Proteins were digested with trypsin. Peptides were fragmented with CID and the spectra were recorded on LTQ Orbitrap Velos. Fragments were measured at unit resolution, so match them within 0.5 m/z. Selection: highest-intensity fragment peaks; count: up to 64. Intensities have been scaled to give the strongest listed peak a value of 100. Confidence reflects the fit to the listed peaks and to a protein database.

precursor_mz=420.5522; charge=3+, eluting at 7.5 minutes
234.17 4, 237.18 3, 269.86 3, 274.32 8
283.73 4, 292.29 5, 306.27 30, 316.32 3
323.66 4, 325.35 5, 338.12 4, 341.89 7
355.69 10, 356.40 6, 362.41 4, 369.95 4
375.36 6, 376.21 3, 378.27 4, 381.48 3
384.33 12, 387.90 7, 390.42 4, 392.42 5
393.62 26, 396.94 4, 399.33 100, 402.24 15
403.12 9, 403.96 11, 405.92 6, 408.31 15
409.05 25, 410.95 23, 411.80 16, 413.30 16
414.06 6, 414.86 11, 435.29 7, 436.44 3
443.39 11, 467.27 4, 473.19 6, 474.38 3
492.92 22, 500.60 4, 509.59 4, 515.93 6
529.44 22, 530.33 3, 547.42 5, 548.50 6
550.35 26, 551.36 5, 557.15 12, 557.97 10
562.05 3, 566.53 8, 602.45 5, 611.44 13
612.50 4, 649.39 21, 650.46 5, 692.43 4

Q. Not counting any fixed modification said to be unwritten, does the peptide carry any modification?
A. Yes, specifically oxidation on M1.

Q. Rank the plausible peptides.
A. M[+15.9949]KVVHVDSSNK, high, 99%

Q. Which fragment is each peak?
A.
306.27,b5^2
355.69,b6^2
375.36,b3
393.62,y7^2
413.30,b7^2
414.86,precursor-18^3
435.29,y4
443.39,y8^2
492.92,y9^2
550.35,y5
551.36,y5 M+1
557.15,y10^2 or b10^2
611.44,b5
612.50,b5 M+1
649.39,y6
650.46,y6 M+1

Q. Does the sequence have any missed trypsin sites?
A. Missed cleavage count: 1; located after K2.

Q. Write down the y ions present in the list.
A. y4, y5, y6, y7, y8 and y9.

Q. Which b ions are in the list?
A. b3, b5, b6 and b7.